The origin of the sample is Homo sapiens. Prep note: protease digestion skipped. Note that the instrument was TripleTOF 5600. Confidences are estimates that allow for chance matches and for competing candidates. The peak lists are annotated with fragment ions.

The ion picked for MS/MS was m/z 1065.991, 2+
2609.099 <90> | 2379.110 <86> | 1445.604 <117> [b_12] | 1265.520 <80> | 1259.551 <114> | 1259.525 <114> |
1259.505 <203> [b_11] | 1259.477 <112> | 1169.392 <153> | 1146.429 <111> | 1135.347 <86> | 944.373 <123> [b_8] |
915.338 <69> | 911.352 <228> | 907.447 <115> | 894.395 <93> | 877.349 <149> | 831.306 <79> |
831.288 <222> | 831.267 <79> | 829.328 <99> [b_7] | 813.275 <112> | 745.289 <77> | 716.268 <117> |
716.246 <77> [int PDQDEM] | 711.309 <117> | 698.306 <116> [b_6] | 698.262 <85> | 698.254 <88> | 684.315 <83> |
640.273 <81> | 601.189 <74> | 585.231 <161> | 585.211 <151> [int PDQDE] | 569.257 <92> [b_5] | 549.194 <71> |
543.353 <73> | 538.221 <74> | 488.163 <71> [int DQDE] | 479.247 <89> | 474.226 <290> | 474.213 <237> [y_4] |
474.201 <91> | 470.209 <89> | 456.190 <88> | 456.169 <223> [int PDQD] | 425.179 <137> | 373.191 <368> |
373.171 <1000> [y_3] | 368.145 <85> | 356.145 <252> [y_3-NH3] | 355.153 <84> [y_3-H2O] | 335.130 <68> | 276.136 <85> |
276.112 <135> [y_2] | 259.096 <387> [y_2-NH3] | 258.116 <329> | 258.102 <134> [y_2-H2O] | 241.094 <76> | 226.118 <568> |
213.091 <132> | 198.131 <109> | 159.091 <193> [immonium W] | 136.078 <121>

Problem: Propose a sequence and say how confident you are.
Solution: LPDQDEMDLSDWLVTPQE
Conf.: 99%

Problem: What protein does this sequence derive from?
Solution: Nuclear receptor coactivator 4 (NCOA4, Q13772), residues 293 to 310.

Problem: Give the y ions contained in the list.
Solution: y2, y3 and y4.